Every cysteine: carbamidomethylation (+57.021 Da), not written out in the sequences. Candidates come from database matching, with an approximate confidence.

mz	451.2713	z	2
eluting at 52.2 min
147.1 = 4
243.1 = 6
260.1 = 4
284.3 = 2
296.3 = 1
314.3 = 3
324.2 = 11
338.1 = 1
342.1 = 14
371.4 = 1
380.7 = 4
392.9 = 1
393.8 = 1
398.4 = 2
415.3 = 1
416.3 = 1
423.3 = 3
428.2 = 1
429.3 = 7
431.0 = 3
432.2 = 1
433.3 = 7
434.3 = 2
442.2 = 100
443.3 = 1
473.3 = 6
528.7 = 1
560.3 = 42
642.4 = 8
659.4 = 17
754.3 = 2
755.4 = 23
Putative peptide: (+27.99)-LTVSNVLK, probability 0.85; alternatively none of these, probability 0.15
PTMs: formylation on the N-terminus | Formula: C40H72N10O13 | Error: +0.0 ppm | Cleavages seen: 6 of 7 | Protein match: Transferrin receptor protein 1 (TFRC, P02786) | Location: 375-382 | Taxon: Homo sapiens
Interpreted peaks:
147.1	y1
260.1	y2
314.3	a3
324.2	b3-H2O
342.1	b3
380.7	y7 2+
429.3	b4
442.2	parent-H2O 2+
473.3	y4
560.3	y5
659.4	y6
755.4	b7

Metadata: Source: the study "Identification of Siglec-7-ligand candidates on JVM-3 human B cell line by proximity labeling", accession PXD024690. The biological material was derived from Homo sapiens. Conditions of this sample: strain: JVM-3; material: cells; treatment: Siglec-7-Fc bait; extract: streptavidin pull-down of proximity-biotinylated proteins. Digest: trypsin. Acquired on LTQ Orbitrap Elite with CID. Fragments were measured at unit resolution, so match them within 0.5 m/z.